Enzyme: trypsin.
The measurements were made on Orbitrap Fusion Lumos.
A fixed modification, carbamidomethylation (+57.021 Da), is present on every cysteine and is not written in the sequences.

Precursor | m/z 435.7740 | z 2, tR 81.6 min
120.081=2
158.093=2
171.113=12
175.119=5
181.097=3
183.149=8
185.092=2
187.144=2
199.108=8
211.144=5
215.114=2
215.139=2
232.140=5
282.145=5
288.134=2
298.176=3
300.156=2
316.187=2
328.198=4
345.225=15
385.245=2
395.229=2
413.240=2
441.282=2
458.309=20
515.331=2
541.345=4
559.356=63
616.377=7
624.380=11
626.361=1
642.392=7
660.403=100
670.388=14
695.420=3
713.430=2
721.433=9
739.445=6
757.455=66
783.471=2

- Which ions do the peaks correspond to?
  175.119 is y1+ +R, 232.140 is y2+ +G, 345.225 is y3+ +L, 458.309 is y4+ +L, 559.356 is y5+ +T, 660.403 is y6+ +T, 757.455 is y7+ +P, 211.144 is b2+ +LP, 413.240 is b4+ +TT, 158.093 is y1-NH3+, 215.114 is y2-NH3+, 328.198 is y3-NH3+, 441.282 is y4-NH3+, 541.345 is y5-H2O+, 642.392 is y6-H2O+, 739.445 is y7-H2O+, 395.229 is b4-H2O+, 183.149 is a2+, 385.245 is a4+, 171.113 is int. LG, 181.097 is int. PT-H2O, 187.144 is int. TL-CO, 199.108 is int. PT, 215.139 is int. TL, 282.145 is int. PTT-H2O, 298.176 is int. TTL-H2O, 300.156 is int. PTT, 316.187 is int. TTL

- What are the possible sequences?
  LPTTLLGR
Confidence: 0.99